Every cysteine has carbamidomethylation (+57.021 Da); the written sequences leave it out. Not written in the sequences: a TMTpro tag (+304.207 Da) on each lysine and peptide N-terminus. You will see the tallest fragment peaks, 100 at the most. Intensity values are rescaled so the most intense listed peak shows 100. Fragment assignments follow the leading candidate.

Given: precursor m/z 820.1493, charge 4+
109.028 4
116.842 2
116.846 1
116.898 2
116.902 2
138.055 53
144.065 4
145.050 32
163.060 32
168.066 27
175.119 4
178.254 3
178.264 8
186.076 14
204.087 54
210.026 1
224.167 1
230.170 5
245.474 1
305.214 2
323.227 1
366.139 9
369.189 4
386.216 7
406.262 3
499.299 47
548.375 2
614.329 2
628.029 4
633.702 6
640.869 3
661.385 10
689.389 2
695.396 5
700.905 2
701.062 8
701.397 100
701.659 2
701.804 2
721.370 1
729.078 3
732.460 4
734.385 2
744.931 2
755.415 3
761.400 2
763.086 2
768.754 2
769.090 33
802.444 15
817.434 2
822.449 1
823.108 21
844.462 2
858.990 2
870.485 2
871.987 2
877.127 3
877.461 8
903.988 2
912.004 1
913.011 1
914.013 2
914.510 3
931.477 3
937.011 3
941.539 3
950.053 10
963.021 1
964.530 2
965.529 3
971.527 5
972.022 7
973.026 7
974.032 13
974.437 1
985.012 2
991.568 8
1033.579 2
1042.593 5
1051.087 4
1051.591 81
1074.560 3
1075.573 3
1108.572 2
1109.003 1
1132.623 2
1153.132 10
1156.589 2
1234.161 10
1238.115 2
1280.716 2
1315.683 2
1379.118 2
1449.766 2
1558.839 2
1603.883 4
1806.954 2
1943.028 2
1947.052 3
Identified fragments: 175.119 (y1 +R); 386.216 (y3 +PN); 499.299 (y4 +L); 614.329 (y5 +D); 761.400 (y6 +F); 640.869 (y8++ +SK); 406.262 (b1 +T); 700.905 (b7++); 369.189 (y3-NH3); 138.055 (HexNAc fragment); 144.065 (HexNAc fragment); 168.066 (HexNAc-2H2O); 186.076 (HexNAc-H2O); 204.087 (HexNAc); 366.139 (HexHexNAc); 633.702 (Y0+++); 701.397 (Y1+++); 769.090 (Y2+++); 823.108 (Y3+++); 877.127 (Y4+++); 950.053 (Y0++); 1051.591 (Y1++); 1153.132 (Y2++); 1234.161 (Y3++); 305.214 (intact tag); 877.461 (Y4+++ M+1)
ID: TN(+1378.48)VSKFDLPNR [0.90]
Mods: an N-glycan of composition HexNAc2Hex6 on N2; Bond coverage: 7 of 10; Neutral mass: 3276.568 Da

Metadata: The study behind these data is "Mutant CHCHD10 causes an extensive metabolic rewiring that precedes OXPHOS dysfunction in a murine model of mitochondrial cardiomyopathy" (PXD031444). The sample analysed here came from Mus musculus. Sample details: material: heart. Protease used: trypsin. Instrument: Orbitrap Fusion Lumos, HCD.